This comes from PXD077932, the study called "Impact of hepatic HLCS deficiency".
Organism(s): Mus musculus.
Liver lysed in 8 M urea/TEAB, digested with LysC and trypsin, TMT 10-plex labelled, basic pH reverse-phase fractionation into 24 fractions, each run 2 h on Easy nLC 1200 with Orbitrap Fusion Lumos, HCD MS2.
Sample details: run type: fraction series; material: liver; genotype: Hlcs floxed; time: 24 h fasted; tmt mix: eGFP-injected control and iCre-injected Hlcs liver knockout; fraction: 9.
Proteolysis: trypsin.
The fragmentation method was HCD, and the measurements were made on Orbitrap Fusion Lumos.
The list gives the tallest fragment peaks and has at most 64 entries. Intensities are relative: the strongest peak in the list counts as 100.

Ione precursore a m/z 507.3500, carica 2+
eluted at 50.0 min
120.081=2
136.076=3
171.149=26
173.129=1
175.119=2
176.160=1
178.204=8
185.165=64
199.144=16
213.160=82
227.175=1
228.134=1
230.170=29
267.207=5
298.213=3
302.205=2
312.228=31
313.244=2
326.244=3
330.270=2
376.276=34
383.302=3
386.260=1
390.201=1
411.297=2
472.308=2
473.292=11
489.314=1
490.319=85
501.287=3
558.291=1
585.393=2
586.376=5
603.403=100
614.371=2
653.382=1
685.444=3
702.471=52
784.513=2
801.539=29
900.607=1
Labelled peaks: 376.28 [y1 +K(tmt)] | 490.32 [y2 +N] | 603.40 [y3 +L] | 702.47 [y4 +V] | 801.54 [y5 +V] | 900.61 [y6 +V] | 213.16 [b2 +LV] | 312.23 [b3 +V] | 411.30 [b4 +V] | 472.31 [y2-H2O] | 473.29 [y2-NH3] | 585.39 [y3-H2O] | 586.38 [y3-NH3] | 685.44 [y4-NH3] | 784.51 [y5-NH3] | 185.17 [a2] | 383.30 [a4] | 171.15 [internal-VV-CO] | 199.14 [internal-VV] | 228.13 [internal-LN] | 298.21 [internal-VVV] | 230.17 [whole tag]
Match: LVVVLNK(tmt)
How sure: secure
Close rivals: none found
Modified residues: a TMT 6/10/11-plex tag on K7 | Molecular formula: C45[13C]4H89N10[15N]O11 | Theoretical neutral mass: 1012.6848 Da | Intensity explained: 93% | Stretches of unproven order: none